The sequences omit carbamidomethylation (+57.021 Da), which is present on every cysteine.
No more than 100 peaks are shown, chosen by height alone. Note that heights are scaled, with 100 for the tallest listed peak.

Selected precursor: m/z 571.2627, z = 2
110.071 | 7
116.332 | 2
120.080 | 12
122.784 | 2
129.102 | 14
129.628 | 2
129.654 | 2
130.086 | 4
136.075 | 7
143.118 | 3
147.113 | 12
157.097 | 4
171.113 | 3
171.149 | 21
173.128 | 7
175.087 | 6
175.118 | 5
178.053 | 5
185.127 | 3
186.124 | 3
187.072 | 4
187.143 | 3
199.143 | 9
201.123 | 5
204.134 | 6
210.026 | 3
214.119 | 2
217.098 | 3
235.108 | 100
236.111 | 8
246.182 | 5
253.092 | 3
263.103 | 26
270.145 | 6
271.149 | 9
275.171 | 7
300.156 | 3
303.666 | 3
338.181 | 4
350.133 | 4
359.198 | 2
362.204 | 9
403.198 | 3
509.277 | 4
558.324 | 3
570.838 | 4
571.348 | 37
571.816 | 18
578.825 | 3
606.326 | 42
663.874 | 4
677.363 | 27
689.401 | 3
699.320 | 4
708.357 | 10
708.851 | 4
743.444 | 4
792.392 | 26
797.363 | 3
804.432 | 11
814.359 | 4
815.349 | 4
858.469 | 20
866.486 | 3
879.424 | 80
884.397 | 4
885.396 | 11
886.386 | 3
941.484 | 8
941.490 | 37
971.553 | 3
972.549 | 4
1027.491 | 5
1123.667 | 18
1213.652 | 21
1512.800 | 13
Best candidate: DFSDAPFSAGK [very strong, 99%]
Calculated mass: 1140.5088 Da; Mass error: +1.8 ppm; Explained intensity: 50%; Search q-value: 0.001; Source protein: GPI alpha-1,4-mannosyltransferase I, stabilizing subunit (Pigx, Q99LV7); Residues: 23-33; Specificity: one end was not made by the enzyme
What each peak is:
147.113 y_1
204.134 y_2
275.171 y_3
362.204 y_4
509.277 y_5
606.326 y_6
303.666 y_6^2
677.363 y_7
792.392 y_8
879.424 y_9
263.103 b_2
350.133 b_3
129.102 y_1-H2O
130.086 y_1-NH3
186.124 y_2-H2O
235.108 a_2
187.072 internal DA
403.198 internal APFS
120.080 imm F
236.111 a_2 iso1

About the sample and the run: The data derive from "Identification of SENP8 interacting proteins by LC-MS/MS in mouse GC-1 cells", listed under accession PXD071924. The biological source of the sample is Mus musculus. Sample conditions: strain: GC-1 spermatogonial cell line; material: cell lysate; extract: anti-Flag immunoprecipitation, in-gel digest. Proteolysis was carried out with trypsin. Analysis was carried out on Orbitrap Fusion Lumos. Note that fragments of known charge are reported as if singly charged.